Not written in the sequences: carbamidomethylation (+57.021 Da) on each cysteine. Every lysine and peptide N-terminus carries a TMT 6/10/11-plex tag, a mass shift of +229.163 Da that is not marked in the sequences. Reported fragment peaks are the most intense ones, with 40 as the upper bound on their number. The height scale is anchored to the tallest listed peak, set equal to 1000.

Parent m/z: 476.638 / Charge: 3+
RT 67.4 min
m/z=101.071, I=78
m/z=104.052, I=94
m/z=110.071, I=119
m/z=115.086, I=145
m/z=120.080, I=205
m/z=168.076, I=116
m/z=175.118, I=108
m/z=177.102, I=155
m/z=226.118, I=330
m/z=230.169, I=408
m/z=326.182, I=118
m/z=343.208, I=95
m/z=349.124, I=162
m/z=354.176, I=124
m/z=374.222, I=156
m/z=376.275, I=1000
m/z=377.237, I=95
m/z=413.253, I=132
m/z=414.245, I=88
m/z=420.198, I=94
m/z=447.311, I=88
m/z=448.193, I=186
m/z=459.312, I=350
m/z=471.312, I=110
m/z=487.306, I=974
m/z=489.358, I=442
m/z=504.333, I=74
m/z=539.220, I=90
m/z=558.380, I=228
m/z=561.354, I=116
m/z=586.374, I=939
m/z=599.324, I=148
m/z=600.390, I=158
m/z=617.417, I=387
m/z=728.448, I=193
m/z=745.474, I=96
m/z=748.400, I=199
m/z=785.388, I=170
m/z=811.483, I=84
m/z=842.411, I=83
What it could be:
  SGLVPQQIK 99%
Modified residues: only the fixed ones
Chemical formula: C59[13C]8H116N14[15N]2O17
Bonds covered: 7 of 8
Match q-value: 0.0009
Measured neutral mass: 1426.892 Da
Fragment ions: [(376.275, "y1 +K"), (489.358, "y2 +I"), (617.417, "y3 +Q"), (745.474, "y4 +Q"), (374.222, "b2 +SG"), (487.306, "b3 +L"), (586.374, "b4 +V"), (811.483, "b6 +PQ"), (600.390, "y3-NH3"), (728.448, "y4-NH3"), (413.253, "y5-NH3²⁺"), (459.312, "a3"), (558.380, "a4"), (226.118, "internal-PQ"), (354.176, "internal-PQQ"), (101.071, "Q immonium"), (230.169, "whole tag")]

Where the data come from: Taxonomy: Felis catus. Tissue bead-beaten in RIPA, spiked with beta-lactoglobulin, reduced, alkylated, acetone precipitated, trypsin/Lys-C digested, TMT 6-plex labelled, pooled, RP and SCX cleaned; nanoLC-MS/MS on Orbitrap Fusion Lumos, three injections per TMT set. Sample conditions: material: kidney cortex. enzyme=trypsin. MS instrument: Orbitrap Fusion Lumos.